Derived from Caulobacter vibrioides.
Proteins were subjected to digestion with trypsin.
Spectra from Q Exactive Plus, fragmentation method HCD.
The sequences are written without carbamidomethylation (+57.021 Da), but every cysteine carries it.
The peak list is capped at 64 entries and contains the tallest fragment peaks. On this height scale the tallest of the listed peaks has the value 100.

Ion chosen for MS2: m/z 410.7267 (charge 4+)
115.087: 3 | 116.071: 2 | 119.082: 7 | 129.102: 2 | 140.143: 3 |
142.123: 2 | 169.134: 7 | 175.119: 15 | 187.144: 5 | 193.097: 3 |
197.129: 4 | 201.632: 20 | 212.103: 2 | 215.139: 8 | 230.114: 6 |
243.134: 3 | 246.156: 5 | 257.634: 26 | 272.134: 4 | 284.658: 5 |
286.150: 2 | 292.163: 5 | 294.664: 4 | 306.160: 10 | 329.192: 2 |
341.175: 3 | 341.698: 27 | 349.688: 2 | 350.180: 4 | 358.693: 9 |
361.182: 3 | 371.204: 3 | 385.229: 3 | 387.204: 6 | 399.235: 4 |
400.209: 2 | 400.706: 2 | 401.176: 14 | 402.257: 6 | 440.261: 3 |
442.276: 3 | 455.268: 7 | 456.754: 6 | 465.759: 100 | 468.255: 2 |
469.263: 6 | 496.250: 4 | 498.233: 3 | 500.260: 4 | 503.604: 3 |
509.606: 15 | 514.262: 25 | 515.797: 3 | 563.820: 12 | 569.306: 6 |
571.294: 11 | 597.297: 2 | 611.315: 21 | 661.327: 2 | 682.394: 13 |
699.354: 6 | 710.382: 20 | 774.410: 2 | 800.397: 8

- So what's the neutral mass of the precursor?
  1638.878 Da [(m/z − 1.00728) × 4].

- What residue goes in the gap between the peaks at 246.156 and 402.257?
  The residue matching the gap of 156.101 is arginine (R), residue mass 156.101.

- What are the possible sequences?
  1. LERDPVITQADRAR	0.99

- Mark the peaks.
  int PV-CO at 169.134, y1 at 175.119, int PV at 197.129, y3(2+) at 201.632, int TQ-H2O at 212.103, a2 at 215.139, int TQ at 230.114, b2 at 243.134, y2 at 246.156, b4(2+) at 257.634, int RD at 272.134, y5-NH3(2+) at 286.150, y5(2+) at 294.664, b5(2+) at 306.160, y6-H2O(2+) at 349.688, y6-NH3(2+) at 350.180, y6(2+) at 358.693, y3-NH3 at 385.229, b3 at 399.235, y7-H2O(2+) at 400.209, y7-NH3(2+) at 400.706, int ERD at 401.176, y3 at 402.257, y8-H2O(2+) at 456.754, y8(2+) at 465.759, int RDPV at 468.255, b4-H2O at 496.250, int ERDP at 498.233, y4-NH3 at 500.260, y13(3+) at 509.606, b4 at 514.262, y10(2+) at 563.820, y5-NH3 at 571.294, b5 at 611.315, y6-NH3 at 699.354, b6 at 710.382, y7-NH3 at 800.397

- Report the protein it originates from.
  Soluble lytic murein transglycosylase SdpA (sdpA, A0A0H3C7P1), residues 426 to 439.

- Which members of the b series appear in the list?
  b2, b3, b4, b5 and b6.

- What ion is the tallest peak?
  Assignment for m/z 465.759: y8(2+), i.e. the last 8 residues (ITQADRAR), charge 2+.

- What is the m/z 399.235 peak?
  The peak at m/z 399.235 is assigned to b3, which represents the first 3 residues (LER), charge 1+.